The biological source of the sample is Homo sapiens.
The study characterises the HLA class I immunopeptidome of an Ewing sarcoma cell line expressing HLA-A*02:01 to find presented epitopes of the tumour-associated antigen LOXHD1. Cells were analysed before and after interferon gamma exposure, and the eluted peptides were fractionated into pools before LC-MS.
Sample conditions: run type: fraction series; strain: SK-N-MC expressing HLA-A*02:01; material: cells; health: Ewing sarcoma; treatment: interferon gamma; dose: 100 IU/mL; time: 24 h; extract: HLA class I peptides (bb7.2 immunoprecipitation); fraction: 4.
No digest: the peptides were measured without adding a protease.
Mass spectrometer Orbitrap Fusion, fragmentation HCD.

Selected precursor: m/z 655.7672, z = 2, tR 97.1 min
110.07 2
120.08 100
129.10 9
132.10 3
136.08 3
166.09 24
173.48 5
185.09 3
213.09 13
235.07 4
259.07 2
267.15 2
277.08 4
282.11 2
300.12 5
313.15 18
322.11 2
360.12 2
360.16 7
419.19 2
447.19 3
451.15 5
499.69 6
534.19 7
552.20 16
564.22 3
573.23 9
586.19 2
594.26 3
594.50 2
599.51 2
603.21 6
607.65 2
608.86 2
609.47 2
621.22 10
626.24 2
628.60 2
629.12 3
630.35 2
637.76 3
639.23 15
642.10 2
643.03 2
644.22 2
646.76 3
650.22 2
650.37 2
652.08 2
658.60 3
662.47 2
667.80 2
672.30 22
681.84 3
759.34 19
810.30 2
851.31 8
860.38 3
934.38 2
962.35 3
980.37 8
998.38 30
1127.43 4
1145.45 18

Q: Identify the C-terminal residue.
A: Residue: phenylalanine (F).

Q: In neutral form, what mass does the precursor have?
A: That works out to 1309.520 Da: (m/z − 1.00728) × 2.

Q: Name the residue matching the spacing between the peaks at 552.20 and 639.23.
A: The spacing of 87.03 matches serine (S), whose residue mass is 87.03.

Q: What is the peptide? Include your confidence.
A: SSM[Oxidation]ETSPDFFF
Confidence: 0.99

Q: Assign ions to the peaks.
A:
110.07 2 none
120.08 100 imm F
129.10 9 none
132.10 3 none
136.08 3 none
166.09 24 y1
173.48 5 none
185.09 3 internal SP
213.09 13 internal PD
235.07 4 internal SM[Oxidation]
259.07 2 internal M[Oxidation]E-H2O
267.15 2 none
277.08 4 internal M[Oxidation]E
282.11 2 internal SPD-H2O
300.12 5 internal SPD
313.15 18 y2
322.11 2 b3
360.12 2 none
360.16 7 internal PDF
419.19 2 none
447.19 3 internal SPDF
451.15 5 b4
499.69 6 none
534.19 7 b5-H2O
552.20 16 b5
564.22 3 none
573.23 9 none
586.19 2 none
594.26 3 none
594.50 2 none
599.51 2 none
603.21 6 none
607.65 2 none
608.86 2 none
609.47 2 none
621.22 10 b6-H2O
626.24 2 none
628.60 2 none
629.12 3 none
630.35 2 none
637.76 3 none
639.23 15 b6
642.10 2 none
643.03 2 none
644.22 2 none
646.76 3 parent-H2O++
650.22 2 none
650.37 2 none
652.08 2 none
658.60 3 none
662.47 2 none
667.80 2 none
672.30 22 y5
681.84 3 none
759.34 19 y6
810.30 2 none
851.31 8 b8
860.38 3 y7
934.38 2 b9-CH4SO
962.35 3 none
980.37 8 b9-H2O
998.38 30 b9
1127.43 4 b10-H2O
1145.45 18 b10

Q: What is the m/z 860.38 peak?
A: What appears at m/z 860.38 is y7, namely the last 7 residues (TSPDFFF), charge 1+.